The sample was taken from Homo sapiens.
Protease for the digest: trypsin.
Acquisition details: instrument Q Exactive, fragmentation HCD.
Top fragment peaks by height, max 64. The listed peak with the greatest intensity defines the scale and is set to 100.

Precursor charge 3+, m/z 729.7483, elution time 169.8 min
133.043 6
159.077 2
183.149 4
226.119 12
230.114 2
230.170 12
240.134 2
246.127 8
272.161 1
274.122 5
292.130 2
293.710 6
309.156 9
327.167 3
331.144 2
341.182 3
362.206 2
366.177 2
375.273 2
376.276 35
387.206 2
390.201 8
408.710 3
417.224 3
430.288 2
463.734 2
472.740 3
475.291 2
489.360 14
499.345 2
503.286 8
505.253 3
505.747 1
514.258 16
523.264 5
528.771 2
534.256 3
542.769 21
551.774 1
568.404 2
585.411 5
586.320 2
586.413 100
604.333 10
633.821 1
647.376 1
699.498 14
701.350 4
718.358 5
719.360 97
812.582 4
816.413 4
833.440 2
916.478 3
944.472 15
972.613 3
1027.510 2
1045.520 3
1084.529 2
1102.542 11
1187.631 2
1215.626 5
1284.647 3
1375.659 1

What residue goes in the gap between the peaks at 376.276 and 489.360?
The gap is 113.084, which matches leucine or isoleucine (L/I), residue mass 113.084.

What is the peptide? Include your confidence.
- [TMT6plex]-C[Carbamidomethyl]ITDPQTGLC[Carbamidomethyl]LLPLK[TMT6plex] [0.99]

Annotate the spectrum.
C(cam) immonium = 133.043; int TG = 159.077; int PQ = 226.119; int QT = 230.114; tag ion = 230.170; int LC[Carbamidomethyl]-CO = 246.127; int TGL = 272.161; int LC[Carbamidomethyl] = 274.122; y3²⁺ = 293.710; int PQT-H2O = 309.156; int PQT = 327.167; int GLC[Carbamidomethyl] = 331.144; a1 = 362.206; y1 = 376.276; int LC[Carbamidomethyl]L = 387.206; b1 = 390.201; a2 = 475.291; y2 = 489.360; b2 = 503.286; y3-H2O = 568.404; b3-H2O = 586.320; y3 = 586.413; b3 = 604.333; y4 = 699.498; b4-H2O = 701.350; b4 = 719.360; y5 = 812.582; b5 = 816.413; a6 = 916.478; b6 = 944.472; y6 = 972.613; b7-H2O = 1027.510; b7 = 1045.520; b8-H2O = 1084.529; b8 = 1102.542; a9 = 1187.631; b9 = 1215.626; b10 = 1375.659

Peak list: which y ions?
y1, y2, y3, y4, y5 and y6.

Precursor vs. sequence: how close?
Taking 729.7476 as the calculated m/z, the error equals +1.0 ppm.